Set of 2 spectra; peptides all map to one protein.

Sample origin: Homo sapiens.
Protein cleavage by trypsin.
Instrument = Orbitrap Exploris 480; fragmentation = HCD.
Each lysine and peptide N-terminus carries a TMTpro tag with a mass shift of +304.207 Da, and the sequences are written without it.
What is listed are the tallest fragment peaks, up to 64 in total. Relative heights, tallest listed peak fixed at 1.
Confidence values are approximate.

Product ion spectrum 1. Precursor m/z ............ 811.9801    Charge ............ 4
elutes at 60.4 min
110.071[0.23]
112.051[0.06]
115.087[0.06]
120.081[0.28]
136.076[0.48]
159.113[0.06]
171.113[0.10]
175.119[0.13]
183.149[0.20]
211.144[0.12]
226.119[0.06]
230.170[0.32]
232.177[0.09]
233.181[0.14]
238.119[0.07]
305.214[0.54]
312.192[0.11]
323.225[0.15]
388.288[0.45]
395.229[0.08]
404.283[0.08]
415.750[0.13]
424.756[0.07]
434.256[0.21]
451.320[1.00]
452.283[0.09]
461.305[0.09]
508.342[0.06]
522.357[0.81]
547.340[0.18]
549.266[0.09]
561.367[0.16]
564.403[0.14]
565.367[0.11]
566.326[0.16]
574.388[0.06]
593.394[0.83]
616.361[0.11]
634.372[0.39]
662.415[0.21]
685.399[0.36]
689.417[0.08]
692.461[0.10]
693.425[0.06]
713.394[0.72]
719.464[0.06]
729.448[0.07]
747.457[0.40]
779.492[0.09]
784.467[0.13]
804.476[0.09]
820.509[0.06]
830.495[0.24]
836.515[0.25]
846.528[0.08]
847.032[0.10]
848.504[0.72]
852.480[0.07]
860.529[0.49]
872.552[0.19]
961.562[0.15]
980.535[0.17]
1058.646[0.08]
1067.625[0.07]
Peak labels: 451.320 (y_1); 522.357 (y_2); 593.394 (y_3); 692.461 (y_4); 779.492 (y_5); 836.515 (y_6); 434.256 (b_1); 547.340 (b_2); 634.372 (b_3); 747.457 (b_4); 848.504 (b_5); 1058.646 (b_7); 860.529 (b_11^2); 616.361 (b_3-18); 729.448 (b_4-18); 830.495 (b_5-18); 719.464 (a_4); 820.509 (a_5); 171.113 (int LG); 183.149 (int PI-28); 211.144 (int PI); 312.192 (int LTP); 561.367 (int GAK); 662.415 (int TGAK); 872.552 (int PITGAK); 136.076 (Imm-Y); 305.214 (intact tag)
Potential peptides:
  ELSLTPITGAKPSATGYLGSVAAK | 99%

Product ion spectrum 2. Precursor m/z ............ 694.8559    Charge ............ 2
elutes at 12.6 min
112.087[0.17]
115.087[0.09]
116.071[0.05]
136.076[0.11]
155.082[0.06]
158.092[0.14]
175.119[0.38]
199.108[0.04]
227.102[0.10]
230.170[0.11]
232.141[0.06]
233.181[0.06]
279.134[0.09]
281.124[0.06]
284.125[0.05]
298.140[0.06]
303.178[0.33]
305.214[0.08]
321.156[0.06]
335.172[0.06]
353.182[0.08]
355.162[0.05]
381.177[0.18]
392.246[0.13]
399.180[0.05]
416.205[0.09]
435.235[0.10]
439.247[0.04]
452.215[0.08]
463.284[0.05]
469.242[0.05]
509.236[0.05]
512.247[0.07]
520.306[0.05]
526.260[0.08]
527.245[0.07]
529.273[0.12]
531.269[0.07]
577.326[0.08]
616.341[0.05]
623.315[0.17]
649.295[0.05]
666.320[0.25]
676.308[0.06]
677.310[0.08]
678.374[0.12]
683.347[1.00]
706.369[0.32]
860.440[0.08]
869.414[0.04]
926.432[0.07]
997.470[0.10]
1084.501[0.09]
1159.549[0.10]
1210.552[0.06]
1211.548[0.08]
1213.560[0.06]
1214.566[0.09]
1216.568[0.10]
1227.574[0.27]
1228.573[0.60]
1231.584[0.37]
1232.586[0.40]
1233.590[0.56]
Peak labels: 175.119 (y_1); 232.141 (y_2); 303.178 (y_3); 529.273 (y_5); 683.347 (y_7); 869.414 (y_9); 926.432 (y_10); 997.470 (y_11); 392.246 (b_1); 463.284 (b_2); 520.306 (b_3); 577.326 (b_4); 706.369 (b_5); 860.440 (b_7); 158.092 (y_1-17); 512.247 (y_5-17); 666.320 (y_7-17); 678.374 (a_5); 284.125 (int GEP); 298.140 (int PEA); 355.162 (int GPEA); 381.177 (int EPGP); 452.215 (int PGPEA); 509.236 (int PGPEAG); 112.087 (Imm-R-17); 305.214 (intact tag)
Potential peptides:
  SAGGEPGPEAGR | 99%

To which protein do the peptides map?
Protein Wiz (WIZ, O95785).